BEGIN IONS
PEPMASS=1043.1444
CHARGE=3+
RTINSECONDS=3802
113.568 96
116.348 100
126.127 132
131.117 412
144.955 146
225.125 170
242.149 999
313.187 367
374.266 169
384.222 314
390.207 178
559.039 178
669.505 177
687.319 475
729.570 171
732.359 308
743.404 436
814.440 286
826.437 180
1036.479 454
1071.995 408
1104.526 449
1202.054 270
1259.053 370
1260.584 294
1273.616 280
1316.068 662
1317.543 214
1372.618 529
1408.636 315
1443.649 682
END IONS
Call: LQAALDDEEAGGRPAMEPGN(+0.98)GSLDLGGDSAGR
Posterior probability: 40%
Also possible: other 60%
Labelled peaks:
225.125,b2-NH3
242.149,b2
313.187,b3
384.222,b4
390.207,y4
687.319,y15 2+
732.359,y8
1036.479,y22 2+
1071.995,y23 2+
1104.526,y12
1316.068,y27 2+
1372.618,y28 2+
1443.649,y30 2+

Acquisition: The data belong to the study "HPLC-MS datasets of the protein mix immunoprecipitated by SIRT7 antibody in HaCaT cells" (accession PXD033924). Biological source: Homo sapiens. Experimental condition: strain: HaCaT; material: keratinocyte cell lysate; medium: DMEM with 10% fetal bovine serum. Proteins were cut into peptides with trypsin. The instrument was Orbitrap Fusion, and the fragmentation method was HCD.